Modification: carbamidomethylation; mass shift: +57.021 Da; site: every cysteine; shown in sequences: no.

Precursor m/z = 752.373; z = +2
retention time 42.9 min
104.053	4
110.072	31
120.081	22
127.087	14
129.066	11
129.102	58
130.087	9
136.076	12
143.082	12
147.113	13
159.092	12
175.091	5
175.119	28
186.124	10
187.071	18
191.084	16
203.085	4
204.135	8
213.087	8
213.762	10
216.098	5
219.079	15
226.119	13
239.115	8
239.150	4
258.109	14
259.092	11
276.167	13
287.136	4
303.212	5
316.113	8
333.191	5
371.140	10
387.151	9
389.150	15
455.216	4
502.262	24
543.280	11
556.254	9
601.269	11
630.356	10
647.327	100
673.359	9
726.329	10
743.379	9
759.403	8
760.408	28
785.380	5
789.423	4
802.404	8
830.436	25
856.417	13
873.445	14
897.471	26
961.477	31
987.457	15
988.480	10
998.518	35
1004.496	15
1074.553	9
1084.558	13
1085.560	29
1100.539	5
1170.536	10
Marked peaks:
| m/z | ion |
|---|---|
| 175.119 | y1 +R |
| 647.327 | y6 |
| 760.408 | y7 +L |
| 897.471 | y8 +H |
| 998.518 | y9 +T |
| 219.079 | b2 +SM |
| 389.150 | b4-H2O |
| 726.329 | b7-H2O |
| 191.084 | a2 |
| 104.053 | M immonium |
| 110.072 | H immonium |
| 120.081 | F immonium |
Sequence: SMSTVTHLPGGNFR
Estimated confidence: strong, 90%
Other candidates: none
Elemental formula: C64H102N20O20S
Theoretical neutral mass: 1502.7300 Da
Cleavages seen: 6 of 13
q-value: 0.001
Source protein: Cation-transporting P-type ATPase N-terminal domain-containing protein (DPMN_121501, A0A9D4JTL6)
Protein positions: 729-742
Measured neutral mass: 1502.731 Da
Order taken from the database: S1-M2, S3-V5, P9-F13

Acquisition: Organism of origin: Dreissena polymorpha. Digestion enzyme: trypsin. The instrument used was Q Exactive HF.